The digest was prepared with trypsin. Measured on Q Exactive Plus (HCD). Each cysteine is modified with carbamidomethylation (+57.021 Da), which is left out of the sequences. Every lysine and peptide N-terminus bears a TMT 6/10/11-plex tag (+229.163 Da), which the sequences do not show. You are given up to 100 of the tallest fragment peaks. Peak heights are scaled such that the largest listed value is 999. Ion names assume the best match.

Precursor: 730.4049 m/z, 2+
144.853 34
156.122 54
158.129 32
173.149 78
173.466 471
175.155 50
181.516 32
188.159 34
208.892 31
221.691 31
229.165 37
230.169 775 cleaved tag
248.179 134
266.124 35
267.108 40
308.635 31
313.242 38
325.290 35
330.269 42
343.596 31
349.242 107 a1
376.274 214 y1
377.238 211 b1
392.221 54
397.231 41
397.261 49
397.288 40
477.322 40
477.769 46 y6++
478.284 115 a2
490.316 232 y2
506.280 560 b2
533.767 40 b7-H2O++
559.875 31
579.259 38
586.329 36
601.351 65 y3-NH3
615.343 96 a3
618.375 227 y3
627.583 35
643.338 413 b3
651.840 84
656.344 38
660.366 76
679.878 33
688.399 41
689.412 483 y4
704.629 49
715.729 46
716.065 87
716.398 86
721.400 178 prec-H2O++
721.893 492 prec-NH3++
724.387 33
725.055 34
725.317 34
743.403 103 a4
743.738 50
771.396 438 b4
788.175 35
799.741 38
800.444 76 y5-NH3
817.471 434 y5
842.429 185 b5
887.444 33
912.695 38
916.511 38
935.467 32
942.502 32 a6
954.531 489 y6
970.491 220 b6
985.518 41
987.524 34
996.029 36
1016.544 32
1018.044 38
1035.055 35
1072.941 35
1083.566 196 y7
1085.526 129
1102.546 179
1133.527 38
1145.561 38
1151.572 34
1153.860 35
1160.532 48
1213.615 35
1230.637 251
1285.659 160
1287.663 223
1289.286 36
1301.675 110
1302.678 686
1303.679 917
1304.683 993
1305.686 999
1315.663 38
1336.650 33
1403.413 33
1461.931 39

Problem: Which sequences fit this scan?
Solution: FEHQAQNK, 99%

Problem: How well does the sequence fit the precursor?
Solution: The error is -2.2 ppm, given a calculated m/z of 730.4065.

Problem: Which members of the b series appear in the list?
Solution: b1, b2, b3, b4, b5 and b6.

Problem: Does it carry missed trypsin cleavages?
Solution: It has none.